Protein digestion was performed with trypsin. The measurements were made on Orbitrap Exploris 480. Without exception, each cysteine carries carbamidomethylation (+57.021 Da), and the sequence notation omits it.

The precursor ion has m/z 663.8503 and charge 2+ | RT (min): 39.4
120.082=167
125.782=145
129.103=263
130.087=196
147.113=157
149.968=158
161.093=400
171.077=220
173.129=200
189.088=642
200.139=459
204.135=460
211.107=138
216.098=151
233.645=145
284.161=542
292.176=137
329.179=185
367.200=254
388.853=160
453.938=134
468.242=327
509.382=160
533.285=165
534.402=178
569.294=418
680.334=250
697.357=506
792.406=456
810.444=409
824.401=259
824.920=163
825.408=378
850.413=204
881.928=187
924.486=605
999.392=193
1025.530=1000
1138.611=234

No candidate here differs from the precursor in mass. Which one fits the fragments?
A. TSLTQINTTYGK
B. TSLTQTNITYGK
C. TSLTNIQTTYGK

C (TSLTNIQTTYGK). Number of matched b and y ions: 9 for A, 8 for B and 11 for C.

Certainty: almost certain
Ion assignments: {"147.113": "y1", "204.135": "y2", "367.200": "y3", "468.242": "y4", "569.294": "y5", "697.357": "y6", "810.444": "y7", "924.486": "y8", "1025.530": "y9", "1138.611": "y10", "189.088": "b2", "129.103": "y1-18", "130.087": "y1-17", "680.334": "y6-17", "171.077": "b2-18", "284.161": "b3-18", "161.093": "a2", "216.098": "TN internal"}